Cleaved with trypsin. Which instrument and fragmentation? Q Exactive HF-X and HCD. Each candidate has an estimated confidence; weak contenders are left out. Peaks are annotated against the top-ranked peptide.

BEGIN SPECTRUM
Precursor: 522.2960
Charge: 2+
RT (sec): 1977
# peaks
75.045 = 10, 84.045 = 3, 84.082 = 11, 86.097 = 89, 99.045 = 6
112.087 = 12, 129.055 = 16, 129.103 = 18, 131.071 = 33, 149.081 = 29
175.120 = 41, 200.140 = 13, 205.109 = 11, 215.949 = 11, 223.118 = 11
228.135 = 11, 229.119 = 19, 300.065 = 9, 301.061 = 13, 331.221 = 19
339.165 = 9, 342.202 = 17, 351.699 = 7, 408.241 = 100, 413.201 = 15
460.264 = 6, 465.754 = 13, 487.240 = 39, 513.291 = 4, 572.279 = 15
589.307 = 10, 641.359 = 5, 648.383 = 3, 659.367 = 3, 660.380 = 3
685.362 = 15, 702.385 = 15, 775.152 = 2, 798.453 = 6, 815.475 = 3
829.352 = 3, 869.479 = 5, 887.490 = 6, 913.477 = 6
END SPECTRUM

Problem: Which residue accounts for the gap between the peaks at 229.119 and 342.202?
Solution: Peak-to-peak difference 113.083; matches leucine or isoleucine (L/I), residue mass 113.084.

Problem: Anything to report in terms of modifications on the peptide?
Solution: None.

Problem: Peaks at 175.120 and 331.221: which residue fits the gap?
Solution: Peak-to-peak difference 156.101; matches arginine (R), residue mass 156.101.

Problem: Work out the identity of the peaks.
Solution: 84.045 = Imm-E-H2O, 86.097 = Imm-L/I, 112.087 = Imm-R-NH3, 175.120 = y1, 229.119 = b2, 331.221 = y2, 342.202 = b3, 351.699 = y5++, 408.241 = y6++, 460.264 = y3, 465.754 = y7++, 513.291 = precursor-H2O++, 572.279 = y4-NH3, 589.307 = y4, 685.362 = y5-NH3, 702.385 = y5, 798.453 = y6-NH3, 815.475 = y6, 869.479 = b7, 913.477 = y7-NH3

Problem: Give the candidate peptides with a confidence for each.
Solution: LDIIEERR, 99%

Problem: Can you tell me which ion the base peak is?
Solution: m/z 408.241 = y6++; the last 6 residues (IIEERR), charge 2+.

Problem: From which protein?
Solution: 40S ribosomal protein S4 (PF3D7_1105400, Q8IIU8), residues 246 to 253.